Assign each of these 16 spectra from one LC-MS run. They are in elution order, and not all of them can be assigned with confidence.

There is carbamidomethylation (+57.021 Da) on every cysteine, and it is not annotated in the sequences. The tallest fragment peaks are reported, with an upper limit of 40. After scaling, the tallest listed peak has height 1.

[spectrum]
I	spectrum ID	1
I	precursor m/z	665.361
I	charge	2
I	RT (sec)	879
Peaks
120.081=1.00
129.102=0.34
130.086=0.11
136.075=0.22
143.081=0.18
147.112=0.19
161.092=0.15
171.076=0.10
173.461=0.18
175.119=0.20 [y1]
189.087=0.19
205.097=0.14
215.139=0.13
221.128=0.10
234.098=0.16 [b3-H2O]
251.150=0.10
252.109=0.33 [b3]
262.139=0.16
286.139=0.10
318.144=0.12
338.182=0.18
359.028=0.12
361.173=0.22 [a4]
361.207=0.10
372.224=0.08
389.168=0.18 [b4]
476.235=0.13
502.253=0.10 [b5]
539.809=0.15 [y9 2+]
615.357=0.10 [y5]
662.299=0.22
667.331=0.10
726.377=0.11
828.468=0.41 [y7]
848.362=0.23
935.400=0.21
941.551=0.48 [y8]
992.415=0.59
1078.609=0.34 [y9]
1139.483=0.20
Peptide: GGHHLNVNVLNR (90%)
Formula: C56H92N22O16
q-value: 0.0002
Residues whose order the peaks leave open: G1-H3, N6-V7, N8-N11

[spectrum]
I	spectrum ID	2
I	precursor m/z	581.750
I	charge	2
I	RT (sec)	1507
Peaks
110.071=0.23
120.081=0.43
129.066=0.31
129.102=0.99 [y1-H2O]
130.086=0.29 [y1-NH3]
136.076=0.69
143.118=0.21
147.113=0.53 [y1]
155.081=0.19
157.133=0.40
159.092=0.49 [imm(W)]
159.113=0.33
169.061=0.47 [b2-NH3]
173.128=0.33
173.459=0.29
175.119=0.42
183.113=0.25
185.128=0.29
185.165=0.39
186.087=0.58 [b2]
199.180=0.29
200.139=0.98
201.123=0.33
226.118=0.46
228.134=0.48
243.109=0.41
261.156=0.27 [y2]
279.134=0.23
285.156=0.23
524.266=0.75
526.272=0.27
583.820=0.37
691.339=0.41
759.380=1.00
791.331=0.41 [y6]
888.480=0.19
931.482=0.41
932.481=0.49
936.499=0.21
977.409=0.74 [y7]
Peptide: GQWNDDWNK (99%)
Formula: C51H67N15O17
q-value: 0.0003
Residues whose order the peaks leave open: G1-Q2, N4-W7

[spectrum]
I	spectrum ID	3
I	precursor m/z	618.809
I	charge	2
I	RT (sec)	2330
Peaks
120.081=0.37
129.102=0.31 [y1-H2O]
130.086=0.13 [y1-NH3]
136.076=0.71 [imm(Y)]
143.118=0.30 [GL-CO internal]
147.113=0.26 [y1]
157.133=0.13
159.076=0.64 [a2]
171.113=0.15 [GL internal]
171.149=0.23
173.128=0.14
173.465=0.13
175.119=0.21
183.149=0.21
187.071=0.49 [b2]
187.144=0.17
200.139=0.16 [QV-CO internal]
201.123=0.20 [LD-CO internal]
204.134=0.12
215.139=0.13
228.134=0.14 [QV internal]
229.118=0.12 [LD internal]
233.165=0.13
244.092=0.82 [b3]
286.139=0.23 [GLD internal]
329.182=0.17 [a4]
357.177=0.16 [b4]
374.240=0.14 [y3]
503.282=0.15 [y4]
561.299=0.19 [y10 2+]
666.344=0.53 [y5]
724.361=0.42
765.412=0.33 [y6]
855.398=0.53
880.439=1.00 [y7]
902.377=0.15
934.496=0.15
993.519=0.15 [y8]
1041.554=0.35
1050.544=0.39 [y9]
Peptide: DAGLDVYEQVK (99%)
Formula: C54H85N13O20
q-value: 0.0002
Residues whose order the peaks leave open: Q9-V10

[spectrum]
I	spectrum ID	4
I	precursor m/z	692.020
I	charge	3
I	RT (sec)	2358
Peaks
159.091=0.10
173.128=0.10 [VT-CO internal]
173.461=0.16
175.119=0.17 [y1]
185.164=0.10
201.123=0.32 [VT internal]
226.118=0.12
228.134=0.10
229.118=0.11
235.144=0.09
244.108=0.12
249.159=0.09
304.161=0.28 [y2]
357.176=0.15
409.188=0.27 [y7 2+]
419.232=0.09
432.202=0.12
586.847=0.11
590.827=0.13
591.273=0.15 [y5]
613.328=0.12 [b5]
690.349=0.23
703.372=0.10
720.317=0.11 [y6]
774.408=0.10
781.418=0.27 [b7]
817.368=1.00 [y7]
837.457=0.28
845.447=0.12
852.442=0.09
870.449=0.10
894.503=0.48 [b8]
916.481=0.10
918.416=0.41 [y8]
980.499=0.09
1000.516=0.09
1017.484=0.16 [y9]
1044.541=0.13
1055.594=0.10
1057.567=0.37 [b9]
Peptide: KENQLPAIYVTPEATDER (99%)
Formula: C90H144N24O32
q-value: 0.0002
Residues whose order the peaks leave open: K1-L5, P6-A7, A14-D16

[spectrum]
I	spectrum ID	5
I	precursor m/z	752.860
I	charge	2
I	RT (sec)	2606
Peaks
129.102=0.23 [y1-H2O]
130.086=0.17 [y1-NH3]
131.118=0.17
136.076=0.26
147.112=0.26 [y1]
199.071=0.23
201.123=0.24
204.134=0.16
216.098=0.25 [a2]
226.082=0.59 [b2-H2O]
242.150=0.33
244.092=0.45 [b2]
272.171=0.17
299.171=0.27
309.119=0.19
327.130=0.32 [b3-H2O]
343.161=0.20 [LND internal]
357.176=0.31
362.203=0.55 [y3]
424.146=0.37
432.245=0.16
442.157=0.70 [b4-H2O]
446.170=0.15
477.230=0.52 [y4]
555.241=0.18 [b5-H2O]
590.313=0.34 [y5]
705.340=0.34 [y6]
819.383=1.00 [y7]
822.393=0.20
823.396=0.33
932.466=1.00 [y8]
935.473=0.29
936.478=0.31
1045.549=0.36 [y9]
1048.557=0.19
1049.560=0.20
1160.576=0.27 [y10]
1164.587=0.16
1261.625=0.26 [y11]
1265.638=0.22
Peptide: ENTDLLNDIDSQK (99%)
Formula: C61H101N17O27
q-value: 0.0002
Residues whose order the peaks leave open: E1-N2, S11-Q12

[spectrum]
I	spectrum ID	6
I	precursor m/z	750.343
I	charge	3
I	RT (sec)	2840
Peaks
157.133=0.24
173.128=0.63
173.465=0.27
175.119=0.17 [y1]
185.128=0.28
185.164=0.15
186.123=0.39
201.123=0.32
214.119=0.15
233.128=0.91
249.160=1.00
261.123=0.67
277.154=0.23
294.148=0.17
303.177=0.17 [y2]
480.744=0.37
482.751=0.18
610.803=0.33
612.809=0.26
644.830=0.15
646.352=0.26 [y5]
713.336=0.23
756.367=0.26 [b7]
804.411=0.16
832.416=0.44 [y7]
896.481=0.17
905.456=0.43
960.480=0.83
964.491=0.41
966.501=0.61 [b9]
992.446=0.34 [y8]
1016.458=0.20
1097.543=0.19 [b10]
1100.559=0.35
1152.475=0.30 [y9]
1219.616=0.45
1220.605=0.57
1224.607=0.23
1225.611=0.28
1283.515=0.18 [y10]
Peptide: AFEHGITPIMCCGETLEQR (90%)
Formula: C94H149N27O31S3
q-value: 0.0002
Residues whose order the peaks leave open: A1-T7, P8-I9, G13-E14, T15-E17

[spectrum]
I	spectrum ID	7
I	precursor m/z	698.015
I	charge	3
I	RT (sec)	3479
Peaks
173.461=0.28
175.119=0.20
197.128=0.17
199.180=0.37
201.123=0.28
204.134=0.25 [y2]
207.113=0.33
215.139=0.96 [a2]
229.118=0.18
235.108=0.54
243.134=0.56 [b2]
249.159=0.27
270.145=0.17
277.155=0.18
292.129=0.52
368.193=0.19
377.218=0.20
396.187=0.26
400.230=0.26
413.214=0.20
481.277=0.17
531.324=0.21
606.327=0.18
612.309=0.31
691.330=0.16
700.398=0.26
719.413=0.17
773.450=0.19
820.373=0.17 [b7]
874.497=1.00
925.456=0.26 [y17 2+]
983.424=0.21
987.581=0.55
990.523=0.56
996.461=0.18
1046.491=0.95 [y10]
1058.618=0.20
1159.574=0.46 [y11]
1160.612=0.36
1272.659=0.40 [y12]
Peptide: IEGEDLYLIGTSEHSMIGK (90%)
Formula: C91H146N22O32S
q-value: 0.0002
Residues whose order the peaks leave open: I1-E2, G3-Y7, G10-I17, G18-K19

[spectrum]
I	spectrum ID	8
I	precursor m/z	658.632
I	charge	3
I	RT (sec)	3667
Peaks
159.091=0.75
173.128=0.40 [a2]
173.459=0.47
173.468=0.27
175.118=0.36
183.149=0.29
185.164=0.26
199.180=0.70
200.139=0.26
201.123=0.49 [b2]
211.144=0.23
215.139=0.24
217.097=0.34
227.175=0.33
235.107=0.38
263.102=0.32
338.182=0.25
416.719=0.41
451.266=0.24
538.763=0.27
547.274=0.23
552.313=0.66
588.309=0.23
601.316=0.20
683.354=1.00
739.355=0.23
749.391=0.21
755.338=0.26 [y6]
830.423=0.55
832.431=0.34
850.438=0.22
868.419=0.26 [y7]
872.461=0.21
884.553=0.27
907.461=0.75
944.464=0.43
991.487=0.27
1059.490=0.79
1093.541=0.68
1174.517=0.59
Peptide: ISPDSDEAYQLAQDFM[Oxidation]K (60%)

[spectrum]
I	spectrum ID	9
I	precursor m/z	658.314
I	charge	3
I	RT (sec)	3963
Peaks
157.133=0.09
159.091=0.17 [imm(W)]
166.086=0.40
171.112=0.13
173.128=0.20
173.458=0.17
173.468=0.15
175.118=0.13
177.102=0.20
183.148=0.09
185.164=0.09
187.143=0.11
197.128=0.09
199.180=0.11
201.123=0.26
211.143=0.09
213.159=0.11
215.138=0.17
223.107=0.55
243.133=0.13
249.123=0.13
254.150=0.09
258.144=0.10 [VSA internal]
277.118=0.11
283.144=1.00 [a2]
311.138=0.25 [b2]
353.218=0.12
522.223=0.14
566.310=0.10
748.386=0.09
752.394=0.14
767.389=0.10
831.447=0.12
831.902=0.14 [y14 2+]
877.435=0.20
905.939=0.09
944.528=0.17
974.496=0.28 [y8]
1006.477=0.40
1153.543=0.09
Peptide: YFEGMGWKPYFVSAYK (90%)
Formula: C98H129N19O23S
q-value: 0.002
Residues whose order the peaks leave open: Y1-F2, E3-K8, P9-K16

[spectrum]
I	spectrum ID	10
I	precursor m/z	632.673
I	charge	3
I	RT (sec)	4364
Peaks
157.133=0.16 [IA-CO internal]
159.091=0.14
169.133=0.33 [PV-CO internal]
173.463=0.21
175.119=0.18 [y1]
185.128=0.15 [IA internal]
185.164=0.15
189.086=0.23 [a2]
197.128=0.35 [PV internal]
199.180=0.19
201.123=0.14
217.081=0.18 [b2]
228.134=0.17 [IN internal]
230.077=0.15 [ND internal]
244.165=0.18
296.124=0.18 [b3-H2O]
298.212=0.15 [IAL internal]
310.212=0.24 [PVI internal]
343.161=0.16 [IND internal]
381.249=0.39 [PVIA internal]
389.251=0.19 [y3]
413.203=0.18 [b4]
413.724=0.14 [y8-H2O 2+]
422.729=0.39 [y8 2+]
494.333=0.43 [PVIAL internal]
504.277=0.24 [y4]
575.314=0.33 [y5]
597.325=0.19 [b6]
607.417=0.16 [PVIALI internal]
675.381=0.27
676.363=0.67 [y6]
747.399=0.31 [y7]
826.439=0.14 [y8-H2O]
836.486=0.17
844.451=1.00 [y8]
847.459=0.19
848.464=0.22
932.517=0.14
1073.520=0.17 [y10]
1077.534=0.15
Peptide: DTPVIALINDPATADLTR (99%)
Formula: C82H138N22O29
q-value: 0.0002
Residues whose order the peaks leave open: D1-T2, P3-V4, I5-A6, N9-D10, L16-T17

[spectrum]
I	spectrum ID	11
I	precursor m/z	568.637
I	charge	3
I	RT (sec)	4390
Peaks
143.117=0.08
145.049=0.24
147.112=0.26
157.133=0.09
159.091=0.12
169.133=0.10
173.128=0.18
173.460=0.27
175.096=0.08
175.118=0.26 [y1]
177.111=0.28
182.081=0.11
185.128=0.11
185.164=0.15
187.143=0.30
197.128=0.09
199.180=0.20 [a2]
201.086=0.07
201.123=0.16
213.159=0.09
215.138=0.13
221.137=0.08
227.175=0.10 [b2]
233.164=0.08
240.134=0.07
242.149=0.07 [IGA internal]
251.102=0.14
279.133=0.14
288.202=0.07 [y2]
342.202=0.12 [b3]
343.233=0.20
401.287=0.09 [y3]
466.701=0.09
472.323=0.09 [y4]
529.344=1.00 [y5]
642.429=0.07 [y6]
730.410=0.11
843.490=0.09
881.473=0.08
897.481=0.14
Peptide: ILDYAEAGDNIGALLR (50%); alternatively LLDYAEAGDNIGALLR (50%)

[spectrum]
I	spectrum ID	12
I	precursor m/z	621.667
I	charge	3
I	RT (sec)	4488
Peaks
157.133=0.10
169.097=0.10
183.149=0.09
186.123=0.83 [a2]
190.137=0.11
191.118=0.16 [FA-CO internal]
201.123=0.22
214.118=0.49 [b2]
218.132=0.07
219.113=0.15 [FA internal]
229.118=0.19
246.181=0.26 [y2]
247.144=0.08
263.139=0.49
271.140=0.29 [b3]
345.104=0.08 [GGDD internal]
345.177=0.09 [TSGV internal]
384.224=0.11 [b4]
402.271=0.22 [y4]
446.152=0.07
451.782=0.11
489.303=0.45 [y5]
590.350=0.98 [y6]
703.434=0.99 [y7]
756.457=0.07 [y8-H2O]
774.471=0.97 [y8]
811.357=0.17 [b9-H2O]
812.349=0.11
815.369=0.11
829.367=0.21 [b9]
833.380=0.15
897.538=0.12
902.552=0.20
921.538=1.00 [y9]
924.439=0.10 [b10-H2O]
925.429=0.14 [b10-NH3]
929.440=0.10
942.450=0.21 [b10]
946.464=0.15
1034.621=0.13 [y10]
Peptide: NVGIGGDDTLFALTSGVVK (99%)
Formula: C82H135N21O28
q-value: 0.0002
Residues whose order the peaks leave open: N1-V2, G5-T9, G16-V17, V18-K19

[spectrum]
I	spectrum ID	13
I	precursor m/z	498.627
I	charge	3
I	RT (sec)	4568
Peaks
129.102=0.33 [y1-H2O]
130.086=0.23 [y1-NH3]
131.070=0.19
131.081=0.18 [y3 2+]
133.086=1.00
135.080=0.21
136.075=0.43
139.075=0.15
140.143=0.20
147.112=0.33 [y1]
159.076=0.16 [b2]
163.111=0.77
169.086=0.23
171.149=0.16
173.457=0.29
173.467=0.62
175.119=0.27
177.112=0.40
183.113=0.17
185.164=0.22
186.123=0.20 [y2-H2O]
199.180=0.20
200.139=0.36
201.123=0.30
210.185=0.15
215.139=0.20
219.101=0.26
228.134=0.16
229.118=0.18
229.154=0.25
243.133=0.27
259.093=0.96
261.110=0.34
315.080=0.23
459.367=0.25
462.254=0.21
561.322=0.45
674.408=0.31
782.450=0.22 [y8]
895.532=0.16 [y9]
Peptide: SALEVVLTVLHAGGK (90%)
Formula: C67H116N18O20
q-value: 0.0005
Residues whose order the peaks leave open: S1-A2, L3-V6, T8-A12

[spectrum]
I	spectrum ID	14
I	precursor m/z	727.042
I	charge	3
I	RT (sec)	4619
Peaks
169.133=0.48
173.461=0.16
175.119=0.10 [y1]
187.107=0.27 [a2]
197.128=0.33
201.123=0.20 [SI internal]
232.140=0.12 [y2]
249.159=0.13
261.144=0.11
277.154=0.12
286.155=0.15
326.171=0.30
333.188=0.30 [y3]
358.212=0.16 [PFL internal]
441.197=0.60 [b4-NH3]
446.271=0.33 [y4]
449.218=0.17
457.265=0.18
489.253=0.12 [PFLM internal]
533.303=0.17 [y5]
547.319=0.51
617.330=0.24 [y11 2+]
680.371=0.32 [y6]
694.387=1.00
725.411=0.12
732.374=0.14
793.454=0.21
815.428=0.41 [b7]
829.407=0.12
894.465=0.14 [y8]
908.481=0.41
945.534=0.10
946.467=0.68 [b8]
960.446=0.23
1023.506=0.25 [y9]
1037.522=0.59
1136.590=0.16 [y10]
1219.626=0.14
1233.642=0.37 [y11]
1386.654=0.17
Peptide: DVDKPFLMPIEDVFSITGR (99%)
Formula: C99H155N23O30S
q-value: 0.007
Residues whose order the peaks leave open: D1-L7, D12-V13

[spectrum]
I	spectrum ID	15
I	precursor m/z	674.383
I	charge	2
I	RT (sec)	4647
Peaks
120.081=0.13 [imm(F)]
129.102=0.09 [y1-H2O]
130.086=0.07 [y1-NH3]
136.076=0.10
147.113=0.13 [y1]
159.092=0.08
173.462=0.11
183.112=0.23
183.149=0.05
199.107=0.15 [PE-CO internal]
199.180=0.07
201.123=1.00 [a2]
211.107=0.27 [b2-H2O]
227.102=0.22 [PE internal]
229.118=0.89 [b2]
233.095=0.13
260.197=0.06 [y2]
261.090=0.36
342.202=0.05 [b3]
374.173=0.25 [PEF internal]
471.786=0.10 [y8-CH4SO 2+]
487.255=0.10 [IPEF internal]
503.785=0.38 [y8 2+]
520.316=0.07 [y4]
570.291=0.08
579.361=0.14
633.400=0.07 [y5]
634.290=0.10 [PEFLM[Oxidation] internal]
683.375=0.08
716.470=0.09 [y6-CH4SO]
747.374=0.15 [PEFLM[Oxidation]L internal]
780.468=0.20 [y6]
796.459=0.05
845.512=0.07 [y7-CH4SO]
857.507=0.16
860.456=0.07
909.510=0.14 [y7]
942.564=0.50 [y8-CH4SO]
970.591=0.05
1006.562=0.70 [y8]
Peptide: EVIPEFLM[Oxidation]LLK (99%)
Formula: C64H106N12O17S
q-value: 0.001
Residues whose order the peaks leave open: E1-V2, M8-L9

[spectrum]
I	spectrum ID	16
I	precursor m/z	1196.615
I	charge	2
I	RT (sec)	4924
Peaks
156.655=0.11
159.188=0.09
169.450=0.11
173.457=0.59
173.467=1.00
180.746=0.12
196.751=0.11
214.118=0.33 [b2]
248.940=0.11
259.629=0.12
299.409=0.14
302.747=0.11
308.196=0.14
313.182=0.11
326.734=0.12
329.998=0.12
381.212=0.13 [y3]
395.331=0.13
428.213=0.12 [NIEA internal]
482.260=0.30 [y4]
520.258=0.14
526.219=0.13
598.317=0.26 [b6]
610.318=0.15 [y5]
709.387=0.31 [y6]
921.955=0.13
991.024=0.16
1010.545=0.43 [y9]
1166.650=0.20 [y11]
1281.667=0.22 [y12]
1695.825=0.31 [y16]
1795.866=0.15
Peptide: VNIEAAVEDGLDGVSTIVQTYAK (90%)
Formula: C104H170N26O38
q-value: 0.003
Residues whose order the peaks leave open: V1-N2, I3-A6, E8-L11, G13-V14, S15-I17, Y21-K23

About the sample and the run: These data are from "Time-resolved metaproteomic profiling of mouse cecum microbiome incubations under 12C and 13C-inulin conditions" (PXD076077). Mouse cecal microbial communities were incubated anaerobically in diluted medium with inulin, either unlabeled or uniformly 13C-labeled, to trace substrate assimilation into proteins by proteomic stable isotope probing. Samples were taken over a 24-hour time course (0–24 h) with biological replicates and analysed by label-free metaproteomics. The digestion used trypsin. These are HCD spectra acquired on Orbitrap Fusion.